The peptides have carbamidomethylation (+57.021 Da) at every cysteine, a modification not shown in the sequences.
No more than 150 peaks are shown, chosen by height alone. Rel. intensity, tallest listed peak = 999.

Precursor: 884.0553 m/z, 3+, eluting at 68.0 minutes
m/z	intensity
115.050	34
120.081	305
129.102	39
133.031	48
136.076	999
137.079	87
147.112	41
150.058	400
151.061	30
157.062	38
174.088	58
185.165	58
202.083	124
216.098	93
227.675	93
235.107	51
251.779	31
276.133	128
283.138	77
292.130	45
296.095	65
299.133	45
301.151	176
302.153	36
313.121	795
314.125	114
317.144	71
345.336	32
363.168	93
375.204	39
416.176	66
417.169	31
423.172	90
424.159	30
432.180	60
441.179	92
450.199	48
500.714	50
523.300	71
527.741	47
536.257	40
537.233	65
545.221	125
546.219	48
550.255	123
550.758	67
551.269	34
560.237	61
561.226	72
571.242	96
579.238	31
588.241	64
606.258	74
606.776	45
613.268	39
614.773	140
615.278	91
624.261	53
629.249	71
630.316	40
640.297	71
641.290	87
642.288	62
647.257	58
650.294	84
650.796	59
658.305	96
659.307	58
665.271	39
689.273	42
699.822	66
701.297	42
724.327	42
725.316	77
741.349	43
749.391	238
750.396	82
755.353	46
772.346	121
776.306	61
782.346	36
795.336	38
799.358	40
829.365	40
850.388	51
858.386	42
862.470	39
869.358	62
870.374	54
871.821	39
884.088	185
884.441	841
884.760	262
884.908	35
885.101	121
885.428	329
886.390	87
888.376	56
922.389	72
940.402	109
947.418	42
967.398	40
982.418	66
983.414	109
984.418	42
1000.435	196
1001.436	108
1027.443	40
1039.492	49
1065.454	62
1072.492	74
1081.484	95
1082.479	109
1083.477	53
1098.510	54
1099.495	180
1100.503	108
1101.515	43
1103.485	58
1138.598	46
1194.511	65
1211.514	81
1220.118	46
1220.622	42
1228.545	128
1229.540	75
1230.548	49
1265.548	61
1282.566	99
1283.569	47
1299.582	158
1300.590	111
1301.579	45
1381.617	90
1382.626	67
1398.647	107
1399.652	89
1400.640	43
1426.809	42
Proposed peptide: NSVDELNNNVEAVSQTSSSSFQYM
Conf.: 99%
Elemental formula: C109H168N30O45S
Calculated monoisotopic mass: 2649.1501 Da
Mass error: -2.3 ppm
Explained intensity: 53%
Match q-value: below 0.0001
Termini: one end was not made by the enzyme
Order not fixed by the main ion series: N1-S2, S14-S20
Annotation: imm. Y 136.076 | y2 313.121 | y1 150.058 | imm. F 120.081 | b9 1000.435 | b10 1099.495 | b3 301.151 | b12 1299.582 | FQ internal 276.133 | b11 1228.545 | b5 545.221 | b2 202.083 | b7 772.346 | y2 13C 314.125 | b12 13C 1300.590 | b9-NH3 983.414 | b10-NH3 1082.479 | b10 13C 1100.503 | b9 13C 1001.436 | b13 1398.647 | b12-NH3 1282.566 | b6 658.305 | b10-H2O 1081.484 | SQ internal 216.098 | SFQ internal 363.168 | y3 441.179 | y3-H2O 423.172 | b13-NH3 1381.617 | b13 13C 1399.652 | b8 886.390 | imm. Y 13C 137.079 | b11-NH3 1211.514 | b3-H2O 283.138 | b11 13C 1229.540 | b6-H2O 640.297 | SQT internal 317.144 | b13-NH3 13C 1382.626 | b4 416.176 | b9-H2O 982.418 | y4 588.241 | b8-NH3 869.358 | b6 13C 659.307 | a2 174.088 | b10-NH3 13C 1083.477 | SF internal 235.107 | b11 13C2 1230.548 | SSFQ internal 450.199 | b5 13C 546.219 | b12-NH3 13C 1283.569 | SQT-H2O internal 299.133 | QY internal 292.130 | b10 13C2 1101.515 | b9-NH3 13C 984.418 | b3 13C 302.153 | y3-NH3 424.159 | y1 13C 151.061

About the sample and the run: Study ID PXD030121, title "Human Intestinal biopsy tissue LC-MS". The sample derives from Homo sapiens. Conditions of this sample: material: colon biopsy tissue; clinical group: severe ulcerative colitis; treatment: none (no infliximab history). Digested with trypsin. Instrument: Orbitrap Exploris 480 (fragmentation by HCD).